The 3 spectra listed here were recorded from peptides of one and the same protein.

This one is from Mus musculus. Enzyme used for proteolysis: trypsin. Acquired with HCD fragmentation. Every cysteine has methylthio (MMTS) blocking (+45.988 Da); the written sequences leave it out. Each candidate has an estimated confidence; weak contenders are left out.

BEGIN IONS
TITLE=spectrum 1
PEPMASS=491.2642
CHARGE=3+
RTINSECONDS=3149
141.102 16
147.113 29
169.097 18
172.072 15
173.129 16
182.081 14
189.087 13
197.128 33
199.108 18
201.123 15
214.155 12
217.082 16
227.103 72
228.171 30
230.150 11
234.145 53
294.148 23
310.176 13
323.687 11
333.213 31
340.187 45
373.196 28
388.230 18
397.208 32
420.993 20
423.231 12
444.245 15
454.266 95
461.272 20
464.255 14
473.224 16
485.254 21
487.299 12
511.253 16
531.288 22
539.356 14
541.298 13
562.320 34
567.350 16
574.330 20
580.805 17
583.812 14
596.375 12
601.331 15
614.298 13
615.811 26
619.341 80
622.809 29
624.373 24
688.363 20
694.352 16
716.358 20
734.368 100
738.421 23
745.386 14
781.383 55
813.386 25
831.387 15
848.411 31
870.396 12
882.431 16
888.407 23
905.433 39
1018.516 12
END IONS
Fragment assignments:
| m/z | ion |
|---|---|
| 147.11 | y1 |
| 234.15 | y2 |
| 333.21 | y3 |
| 461.27 | y4 |
| 562.32 | y5 |
| 619.34 | y6 |
| 310.18 | y6++ |
| 734.37 | y7 |
| 848.41 | y8 |
| 905.43 | y9 |
| 1018.52 | y10 |
| 622.81 | y12++ |
| 228.17 | b2 |
| 454.27 | b4 |
| 567.35 | b5 |
| 624.37 | b6 |
| 738.42 | b7 |
| 444.25 | y4-NH3 |
| 601.33 | y6-H2O |
| 716.36 | y7-H2O |
| 831.39 | y8-NH3 |
| 888.41 | y9-NH3 |
| 614.30 | y12-NH3++ |
| 539.36 | a5 |
| 596.38 | a6 |
| 172.07 | int. GN |
| 197.13 | int. VP |
| 199.11 | int. PE-CO |
| 227.10 | int. PE |
| 340.19 | int. PEI |
| 397.21 | int. PEIG |
| 511.25 | int. PEIGN |
Possible peptides:
- KVPEIGNN(+0.98)GTQVSK (prob. 99%)

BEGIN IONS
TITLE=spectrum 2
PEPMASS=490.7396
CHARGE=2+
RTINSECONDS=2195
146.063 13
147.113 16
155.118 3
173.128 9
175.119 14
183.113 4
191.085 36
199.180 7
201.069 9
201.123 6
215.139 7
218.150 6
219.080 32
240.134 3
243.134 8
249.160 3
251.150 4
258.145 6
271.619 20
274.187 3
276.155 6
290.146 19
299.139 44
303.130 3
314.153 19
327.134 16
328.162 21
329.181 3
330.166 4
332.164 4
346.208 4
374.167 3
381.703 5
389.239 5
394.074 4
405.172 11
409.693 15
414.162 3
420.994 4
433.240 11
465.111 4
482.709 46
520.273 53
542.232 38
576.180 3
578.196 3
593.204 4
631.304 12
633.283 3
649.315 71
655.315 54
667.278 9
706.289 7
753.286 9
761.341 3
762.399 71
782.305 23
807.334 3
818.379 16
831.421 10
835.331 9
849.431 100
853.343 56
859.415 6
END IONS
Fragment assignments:
| m/z | ion |
|---|---|
| 147.11 | y1 |
| 218.15 | y2 |
| 346.21 | y3 |
| 433.24 | y4 |
| 520.27 | y5 |
| 649.32 | y6 |
| 762.40 | y7 |
| 381.70 | y7++ |
| 849.43 | y8 |
| 219.08 | b2 |
| 332.16 | b3 |
| 201.12 | y2-NH3 |
| 329.18 | y3-NH3 |
| 631.30 | y6-H2O |
| 831.42 | y8-H2O |
| 201.07 | b2-H2O |
| 314.15 | b3-H2O |
| 191.09 | a2 |
| 215.14 | int. LE-CO |
| 243.13 | int. LE |
| 303.13 | int. SSQ |
| 330.17 | int. SLE |
| 374.17 | int. SSQA |
Possible peptides:
- MSLESSQAK (prob. 99%)

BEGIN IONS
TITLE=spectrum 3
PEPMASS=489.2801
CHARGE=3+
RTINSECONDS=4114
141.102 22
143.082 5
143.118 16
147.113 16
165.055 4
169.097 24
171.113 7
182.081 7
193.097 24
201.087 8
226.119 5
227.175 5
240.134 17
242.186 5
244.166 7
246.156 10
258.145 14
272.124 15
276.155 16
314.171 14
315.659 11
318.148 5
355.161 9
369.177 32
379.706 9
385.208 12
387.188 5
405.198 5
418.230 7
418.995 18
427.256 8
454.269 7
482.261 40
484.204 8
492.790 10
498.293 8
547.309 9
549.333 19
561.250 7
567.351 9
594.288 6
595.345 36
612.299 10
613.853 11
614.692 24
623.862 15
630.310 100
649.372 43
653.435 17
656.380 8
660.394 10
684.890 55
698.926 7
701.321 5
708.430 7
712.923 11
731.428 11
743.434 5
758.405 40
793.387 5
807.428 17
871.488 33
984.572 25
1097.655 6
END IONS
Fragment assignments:
| m/z | ion |
|---|---|
| 147.11 | y1 |
| 276.16 | y2 |
| 405.20 | y3 |
| 630.31 | y5 |
| 315.66 | y5++ |
| 758.41 | y6 |
| 379.71 | y6++ |
| 871.49 | y7 |
| 984.57 | y8 |
| 492.79 | y8++ |
| 1097.66 | y9 |
| 549.33 | y9++ |
| 613.85 | y10++ |
| 649.37 | y11++ |
| 684.89 | y12++ |
| 169.10 | b2 |
| 240.13 | b3 |
| 369.18 | b4 |
| 482.26 | b5 |
| 595.35 | b6 |
| 708.43 | b7 |
| 258.15 | y2-H2O |
| 387.19 | y3-H2O |
| 612.30 | y5-H2O |
| 141.10 | a2 |
| 454.27 | a5 |
| 567.35 | a6 |
| 143.08 | int. AA |
| 201.09 | int. AE |
| 226.12 | int. PQ |
| 227.18 | int. IL |
| 242.19 | int. IK |
| 272.12 | int. AAE |
| 314.17 | int. AEI |
| 355.16 | int. PQE |
| 385.21 | int. AAEI |
| 427.26 | int. AEIL |
| 484.20 | int. PQEE |
Possible peptides:
- PAAEILIKPQEEK (prob. 99%)

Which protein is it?
Proliferation marker protein Ki-67 (Mki67, E9PVX6).